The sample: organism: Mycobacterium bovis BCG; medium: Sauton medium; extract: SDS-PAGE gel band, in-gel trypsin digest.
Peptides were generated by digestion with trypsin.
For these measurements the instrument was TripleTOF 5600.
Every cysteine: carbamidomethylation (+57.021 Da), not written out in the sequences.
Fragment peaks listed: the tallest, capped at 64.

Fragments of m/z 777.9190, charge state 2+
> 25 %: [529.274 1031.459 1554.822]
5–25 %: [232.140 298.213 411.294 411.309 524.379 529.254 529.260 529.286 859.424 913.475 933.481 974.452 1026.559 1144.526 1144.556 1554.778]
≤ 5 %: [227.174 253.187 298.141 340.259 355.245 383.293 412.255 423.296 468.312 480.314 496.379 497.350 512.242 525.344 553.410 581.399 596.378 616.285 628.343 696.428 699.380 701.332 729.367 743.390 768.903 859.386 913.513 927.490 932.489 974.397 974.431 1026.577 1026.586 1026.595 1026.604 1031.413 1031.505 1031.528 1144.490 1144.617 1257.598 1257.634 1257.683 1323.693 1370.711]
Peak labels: 232.14 y2+ +GR | 529.27 y5+ +PAE | 628.34 y6+ +V | 699.38 y7+ +A | 859.42 y8+ +C | 974.43 y9+ +D | 1031.46 y10+ +G | 1144.56 y11+ +L | 1257.63 y12+ +L | 1370.71 y13+ +I | 298.21 b3+ +LAI | 411.29 b4+ +L | 524.38 b5+ +L | 581.40 b6+ +G | 696.43 b7+ +D | 927.49 b9+ +CA | 1026.56 b10+ +V | 1323.69 b13+ +PAE | 512.24 y5-NH3+ | 553.41 a6+ | 768.90 parent-H2O++ | 1554.82 parent+ | 227.17 int(IL) | 298.14 int(PAE) | 340.26 int(ILL)
Matches:
  LAILLGDCAVPAEGR [high]
Calculated mass: 1553.8236 Da
Mass error: -0.1 ppm
Order not fixed by the main ion series: L1-A2, P11-E13, G14-R15